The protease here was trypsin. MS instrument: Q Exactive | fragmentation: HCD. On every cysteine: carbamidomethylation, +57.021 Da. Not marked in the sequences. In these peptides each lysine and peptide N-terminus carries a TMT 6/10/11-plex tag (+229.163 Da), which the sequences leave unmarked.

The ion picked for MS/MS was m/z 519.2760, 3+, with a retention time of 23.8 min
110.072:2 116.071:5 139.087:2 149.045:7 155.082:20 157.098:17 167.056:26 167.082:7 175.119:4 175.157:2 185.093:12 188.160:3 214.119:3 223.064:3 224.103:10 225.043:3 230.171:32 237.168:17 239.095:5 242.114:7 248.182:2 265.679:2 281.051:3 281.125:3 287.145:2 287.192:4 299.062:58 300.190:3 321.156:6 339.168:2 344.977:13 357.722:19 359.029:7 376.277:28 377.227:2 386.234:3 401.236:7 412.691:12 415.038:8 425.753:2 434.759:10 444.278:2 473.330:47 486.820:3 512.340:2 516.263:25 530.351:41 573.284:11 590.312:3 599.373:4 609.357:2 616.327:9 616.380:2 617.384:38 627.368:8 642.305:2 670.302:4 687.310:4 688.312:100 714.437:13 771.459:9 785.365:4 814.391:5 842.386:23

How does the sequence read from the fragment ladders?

For the precursor at m/z 519.2760 in charge state 3+, the neutral mass is 1554.806 Da.

y ladder, read from the C-terminal end, beginning with water plus a proton (19.018):
y1 376.277: +357.259 = K(+229.16)
y2 473.330: +97.053 = P
y3 530.351: +57.021 = G
y4 617.384: +87.033 = S
y5 714.437: +97.053 = P
y6 771.459: +57.022 = G
Final y -> MH+: 784.35 = residues not identified by this step

For the b series, read from the N-terminus and start from a proton (1.007):
b1 287.192: +286.185 = G with the terminal +229.16
b2 401.236: +114.044 = N
b3 516.263: +115.027 = possibly D
b4 573.284: +57.021 = G
b5 688.312: +115.028 = D
b6 785.365: +97.053 = P
b7 842.386: +57.021 = G

Combined: GN(115.027 Da)GDPGPSGPK. These steps give only the mass of each gap.

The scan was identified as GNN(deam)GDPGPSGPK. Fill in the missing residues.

115.027: N(deam), 115.027 by calculation
The whole peptide comes to 1554.804 Da, against 1554.806 measured.

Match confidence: almost certain
Fragment assignments:
int. PG 155.082
int. PS-CO 157.098
int. PS-H2O 167.082
int. PS 185.093
int. GPS-H2O 224.103
whole tag 230.171
y2++ 237.168
int. GPS 242.114
y3++ 265.679
b1+ 287.192
y4-H2O++ 300.190
int. PGPS 339.168
y5++ 357.722
y1+ 376.277
y6-H2O++ 377.227
y6++ 386.234
b2+ 401.236
y7-H2O++ 425.753
y7++ 434.759
y2+ 473.330
y3-H2O+ 512.340
b3+ 516.263
y3+ 530.351
b4+ 573.284
y4-H2O+ 599.373
y4+ 617.384
b5-H2O+ 670.302
b5+ 688.312
y5+ 714.437
y6+ 771.459
b6+ 785.365
a7+ 814.391
b7+ 842.386